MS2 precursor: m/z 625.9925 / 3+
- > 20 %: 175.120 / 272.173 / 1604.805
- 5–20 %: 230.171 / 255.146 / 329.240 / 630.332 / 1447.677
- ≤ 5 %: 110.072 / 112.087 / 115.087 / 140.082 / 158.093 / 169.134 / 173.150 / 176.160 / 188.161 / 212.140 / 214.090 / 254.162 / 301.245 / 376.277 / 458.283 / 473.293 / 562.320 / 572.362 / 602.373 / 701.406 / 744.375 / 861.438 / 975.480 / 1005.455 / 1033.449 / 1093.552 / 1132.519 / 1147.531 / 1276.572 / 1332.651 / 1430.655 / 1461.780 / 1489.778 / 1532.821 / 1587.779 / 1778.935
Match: [TMT6plex]-VEGDNC[Carbamidomethyl]EVK[TMT6plex]DPR
Est. probability: 0.99
Next best: none
Molecular formula: C72[13C]8H132N20[15N]2O27S; Calculated mass: 1874.9562 Da; Intensity explained: 81%; Backbone bonds with an ion: 9 of 11; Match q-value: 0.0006; Species: Homo sapiens; Neutral mass: 1874.956 Da; Residues whose order the peaks leave open: G3-D4, C6-E7
Marked peaks:
112.087 Imm-R-NH3
158.093 y(1)-NH3
175.120 y(1)
230.171 intact tag
254.162 y(2)-H2O
255.146 y(2)-NH3
272.173 y(2)
301.245 a(1)
329.240 b(1)
458.283 b(2)
473.293 internal K[TMT6plex]D
572.362 internal VK[TMT6plex]D
630.332 b(4)
701.406 internal EVK[TMT6plex]D
744.375 b(5)
1005.455 a(7)
1033.449 b(7)
1132.519 b(8)
1461.780 a(9)
1489.778 b(9)
1587.779 b(10)-NH3
1604.805 b(10)

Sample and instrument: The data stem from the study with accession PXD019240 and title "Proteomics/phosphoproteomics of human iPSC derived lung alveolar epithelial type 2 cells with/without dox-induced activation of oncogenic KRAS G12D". This one is from Homo sapiens. Conditions of this sample: strain: iPSC line with NKX2-1 GFP and SFTPC tdTomato reporters; material: iPSC-derived alveolar epithelial type 2 cells; genotype: doxycycline-inducible KRAS G12D in AAVS1; extract: whole proteome; tmt mix: doxycycline vs vehicle. Peptides were produced with trypsin as the protease. Instrument for these spectra: Q Exactive HF-X. The peak lists were processed by MaxQuant, which moves fragments of known charge to their 1+ m/z.